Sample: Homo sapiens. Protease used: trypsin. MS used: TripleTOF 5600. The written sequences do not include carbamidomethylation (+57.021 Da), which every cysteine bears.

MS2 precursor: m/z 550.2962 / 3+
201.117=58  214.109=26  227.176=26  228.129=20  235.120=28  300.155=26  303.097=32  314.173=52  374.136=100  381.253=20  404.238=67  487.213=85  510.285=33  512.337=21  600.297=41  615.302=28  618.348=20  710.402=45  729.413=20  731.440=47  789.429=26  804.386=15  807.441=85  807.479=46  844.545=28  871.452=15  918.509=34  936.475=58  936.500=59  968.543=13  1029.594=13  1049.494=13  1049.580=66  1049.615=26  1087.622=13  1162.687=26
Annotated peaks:
- internal-LI, 227.18
- b2+, 303.10
- b3+, 374.14
- y7++, 404.24
- b4+, 487.21
- y4+, 510.29
- b5+, 600.30
- y6+, 710.40
- y13-H2O++, 729.41
- y7-H2O+, 789.43
- y7+, 807.44
- y8-H2O+, 918.51
- y8+, 936.50
- y9+, 1049.58
- y10+, 1162.69
Peptide: [+42.0106]-MEALILEPSLYTVK
Conf.: very strong, 99%
Modified residues: acetylation on the N-terminus | Elemental formula: C76H125N15O23S | Calculated mass: 1647.8793 Da | Mass error: -7.6 ppm | Cleavages seen: 8 of 13 | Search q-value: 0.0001 | Species: Homo sapiens | Neutral mass: 1647.867 Da | Residues the ladder does not order: M1-E2, S9-L10, Y11-K14